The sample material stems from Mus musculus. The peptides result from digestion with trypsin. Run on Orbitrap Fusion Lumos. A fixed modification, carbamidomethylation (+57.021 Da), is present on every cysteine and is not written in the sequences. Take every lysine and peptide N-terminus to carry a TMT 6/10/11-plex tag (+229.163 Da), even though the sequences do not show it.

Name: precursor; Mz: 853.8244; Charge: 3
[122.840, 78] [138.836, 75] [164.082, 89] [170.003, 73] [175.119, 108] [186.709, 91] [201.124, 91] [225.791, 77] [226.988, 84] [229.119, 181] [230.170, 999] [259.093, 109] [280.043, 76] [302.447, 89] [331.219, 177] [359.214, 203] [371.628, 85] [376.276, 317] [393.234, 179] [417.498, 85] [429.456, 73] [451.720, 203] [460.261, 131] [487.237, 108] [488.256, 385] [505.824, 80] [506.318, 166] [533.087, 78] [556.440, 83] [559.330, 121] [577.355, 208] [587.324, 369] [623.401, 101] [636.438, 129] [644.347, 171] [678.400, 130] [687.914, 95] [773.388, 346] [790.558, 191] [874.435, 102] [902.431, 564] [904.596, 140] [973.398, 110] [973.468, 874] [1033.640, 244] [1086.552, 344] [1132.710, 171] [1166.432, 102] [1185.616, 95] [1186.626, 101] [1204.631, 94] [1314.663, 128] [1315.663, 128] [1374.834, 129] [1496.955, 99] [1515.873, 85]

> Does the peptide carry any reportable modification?
No reportable modification.

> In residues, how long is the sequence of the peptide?
Length: 17 residues.

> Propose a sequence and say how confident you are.
1. EEVGEEAIVELVENGKK - near certain

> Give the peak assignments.
376.276: y1+, 790.558: y3+, 904.596: y4+, 1033.640: y5+, 1132.710: y6+, 623.401: y7++, 1374.834: y8+, 359.214: b1+, 488.256: b2+, 587.324: b3+, 644.347: b4+, 773.388: b5+, 902.431: b6+, 973.468: b7+, 1086.552: b8+, 1185.616: b9+, 1314.663: b10+, 331.219: a1+, 460.261: a2+, 559.330: a3+, 874.435: a6+, 201.124: internal EV-CO, 229.119: internal EV, 259.093: internal EE, 230.170: tag ion, 1186.626: b9+ iso1, 1315.663: b10+ iso1

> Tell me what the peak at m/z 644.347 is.
The ion observed at m/z 644.347 is b4+. It represents the first 4 residues (EEVG), charge 1+.

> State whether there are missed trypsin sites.
1, after K16.